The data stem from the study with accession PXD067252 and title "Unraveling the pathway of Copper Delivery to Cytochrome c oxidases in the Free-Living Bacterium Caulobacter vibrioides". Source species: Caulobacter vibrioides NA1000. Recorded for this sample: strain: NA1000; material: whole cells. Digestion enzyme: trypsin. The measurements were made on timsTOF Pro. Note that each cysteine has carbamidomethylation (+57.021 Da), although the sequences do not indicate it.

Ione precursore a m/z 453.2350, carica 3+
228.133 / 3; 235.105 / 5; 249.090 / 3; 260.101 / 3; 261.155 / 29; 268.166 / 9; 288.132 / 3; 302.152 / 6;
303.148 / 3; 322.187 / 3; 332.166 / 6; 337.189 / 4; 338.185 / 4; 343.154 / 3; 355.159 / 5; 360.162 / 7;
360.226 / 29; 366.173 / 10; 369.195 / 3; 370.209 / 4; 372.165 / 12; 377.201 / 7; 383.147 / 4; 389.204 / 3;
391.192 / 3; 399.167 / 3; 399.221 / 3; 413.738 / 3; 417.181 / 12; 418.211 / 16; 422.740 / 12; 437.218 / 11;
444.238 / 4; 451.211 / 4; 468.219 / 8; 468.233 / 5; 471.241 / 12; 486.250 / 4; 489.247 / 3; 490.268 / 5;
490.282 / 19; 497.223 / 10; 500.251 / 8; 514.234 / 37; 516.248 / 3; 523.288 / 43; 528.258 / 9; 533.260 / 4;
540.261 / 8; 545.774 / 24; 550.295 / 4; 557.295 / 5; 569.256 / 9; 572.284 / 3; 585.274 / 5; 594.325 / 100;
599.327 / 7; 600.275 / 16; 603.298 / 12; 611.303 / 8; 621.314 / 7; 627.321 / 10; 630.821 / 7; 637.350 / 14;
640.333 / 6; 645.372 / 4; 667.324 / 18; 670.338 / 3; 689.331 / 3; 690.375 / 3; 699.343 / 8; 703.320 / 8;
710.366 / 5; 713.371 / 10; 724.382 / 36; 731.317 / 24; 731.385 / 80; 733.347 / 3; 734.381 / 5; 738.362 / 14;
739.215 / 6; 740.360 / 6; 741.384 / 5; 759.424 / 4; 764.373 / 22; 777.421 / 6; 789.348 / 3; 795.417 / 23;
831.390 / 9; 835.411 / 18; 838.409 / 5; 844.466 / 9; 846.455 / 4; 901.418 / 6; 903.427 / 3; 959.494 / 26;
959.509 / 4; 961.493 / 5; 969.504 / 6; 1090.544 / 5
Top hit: PGIMDIHAYVGGK - confident, 99%
Modifications: none; Elemental formula: C61H96N16O17S; Intensity explained: 53%; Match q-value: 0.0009; Source protein: Histidinol-phosphate aminotransferase 1 (hisC1, Q9A671); Protein positions: 4-16; Protein's organism: Caulobacter vibrioides; Observed mass: 1356.683 Da
Identified fragments: 594.325: y6, 731.385: y7, 523.288: y5, 514.234: b5, 261.155: y3, 360.226: y4, 959.494: y9, 545.774: y10++, 764.373: b7, 835.411: b8, 418.211: b8++, 422.740: y8++, 471.241: y9-H2O++, 417.181: internal-GIMD, 372.165: internal-HAY, 437.218: internal-DIHA, 627.321: b6, 268.166: b3, 844.466: y8, 540.261: b10-H2O++, 599.327: a6, 630.821: y12++, 360.162: internal-IMD, 302.152: internal-GIM, 1090.544: y10, 322.187: internal-IHA